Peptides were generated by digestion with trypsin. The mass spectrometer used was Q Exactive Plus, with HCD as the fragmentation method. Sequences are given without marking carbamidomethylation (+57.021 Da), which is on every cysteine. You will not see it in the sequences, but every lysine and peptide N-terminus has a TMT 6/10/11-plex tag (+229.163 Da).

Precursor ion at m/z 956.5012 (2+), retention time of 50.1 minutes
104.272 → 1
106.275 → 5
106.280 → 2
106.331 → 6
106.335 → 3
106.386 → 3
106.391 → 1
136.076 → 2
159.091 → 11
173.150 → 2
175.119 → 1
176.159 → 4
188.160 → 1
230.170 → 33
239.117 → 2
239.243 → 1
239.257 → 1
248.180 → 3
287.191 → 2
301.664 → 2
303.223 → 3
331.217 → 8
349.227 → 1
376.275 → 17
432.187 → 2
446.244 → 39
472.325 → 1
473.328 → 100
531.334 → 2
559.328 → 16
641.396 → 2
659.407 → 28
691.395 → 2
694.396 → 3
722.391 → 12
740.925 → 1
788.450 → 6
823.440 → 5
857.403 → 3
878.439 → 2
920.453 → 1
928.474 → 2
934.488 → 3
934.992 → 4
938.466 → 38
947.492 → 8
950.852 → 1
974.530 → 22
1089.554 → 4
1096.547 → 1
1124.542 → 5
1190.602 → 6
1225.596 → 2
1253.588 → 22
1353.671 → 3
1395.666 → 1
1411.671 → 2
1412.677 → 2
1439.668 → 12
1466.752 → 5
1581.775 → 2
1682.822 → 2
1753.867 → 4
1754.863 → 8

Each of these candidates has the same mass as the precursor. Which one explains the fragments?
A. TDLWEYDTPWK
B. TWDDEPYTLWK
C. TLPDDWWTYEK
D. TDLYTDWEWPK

It's D: TDLYTDWEWPK. Matches (b and y ions) = 9 for A, 3 for B, 3 for C and 19 for D.

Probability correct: 99%
Fragment annotation: 376.275 [y1] | 473.328 [y2] | 659.407 [y3] | 788.450 [y4] | 974.530 [y5] | 1089.554 [y6] | 1190.602 [y7] | 1353.671 [y8] | 1466.752 [y9] | 1581.775 [y10] | 331.217 [b1] | 446.244 [b2] | 559.328 [b3] | 722.391 [b4] | 823.440 [b5] | 938.466 [b6] | 1124.542 [b7] | 1253.588 [b8] | 1439.668 [b9] | 641.396 [y3-H2O] | 920.453 [b6-H2O] | 303.223 [a1] | 531.334 [a3] | 694.396 [a4] | 1096.547 [a7] | 1225.596 [a8] | 1411.671 [a9] | 947.492 [prec-H2O++] | 136.076 [Imm-Y] | 159.091 [Imm-W] | 230.170 [intact tag] | 1412.677 [a9 iso1]